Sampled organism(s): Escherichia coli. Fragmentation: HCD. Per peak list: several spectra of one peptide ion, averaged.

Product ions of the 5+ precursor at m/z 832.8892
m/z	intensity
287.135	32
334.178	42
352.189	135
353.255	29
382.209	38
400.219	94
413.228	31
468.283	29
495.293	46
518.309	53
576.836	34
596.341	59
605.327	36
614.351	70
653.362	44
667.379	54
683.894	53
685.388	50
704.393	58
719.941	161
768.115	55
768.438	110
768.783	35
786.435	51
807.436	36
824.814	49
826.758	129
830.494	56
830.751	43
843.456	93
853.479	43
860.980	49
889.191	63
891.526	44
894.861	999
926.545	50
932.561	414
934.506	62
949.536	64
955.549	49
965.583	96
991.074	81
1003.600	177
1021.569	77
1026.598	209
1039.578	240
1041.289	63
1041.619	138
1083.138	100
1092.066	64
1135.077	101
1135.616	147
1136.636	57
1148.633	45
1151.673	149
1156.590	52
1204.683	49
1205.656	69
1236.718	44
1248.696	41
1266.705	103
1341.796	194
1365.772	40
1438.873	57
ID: LGSAALTATGPVLNVLPLGIHIAAQETLPELATRLAAQLKK (90%)
Mods: none; Share of listed intensity explained: 69%; Cleavages seen: 18 of 40; Protein: Enterobactin synthase component F (entF, P11454); Location: 279-319; Residues the ladder does not order: L1-A5, L6-T7, P11-V12, P17-L18, G19-I20, E26-L28, P29-K41
Matched peaks: 894.861 = y25+++, 932.561 = y26+++, 1039.578 = b12, 1026.598 = y19++, 1003.600 = y28+++, 719.941 = y13++, 1151.673 = y21++, 1041.619 = y29+++ iso1, 768.438 = y21+++ iso1, 1266.705 = b14, 1083.138 = y20++, 965.583 = y27+++, 400.219 = b5, 843.456 = b10, 991.074 = y18++, 1021.569 = b12-H2O, 614.351 = b7, 1041.289 = y29+++, 596.341 = b7-H2O, 1438.873 = y13, 768.115 = y21+++, 667.379 = b8-H2O, 518.309 = PLGIH internal, 786.435 = b9, 685.388 = b8, 955.549 = y17++, 824.814 = y23+++, 495.293 = b6-H2O, 1236.718 = y23++, 891.526 = y16++, 1248.696 = b14-H2O, 1365.772 = b15, 382.209 = b5-H2O, 768.783 = y21+++ iso2, 287.135 = GSAA internal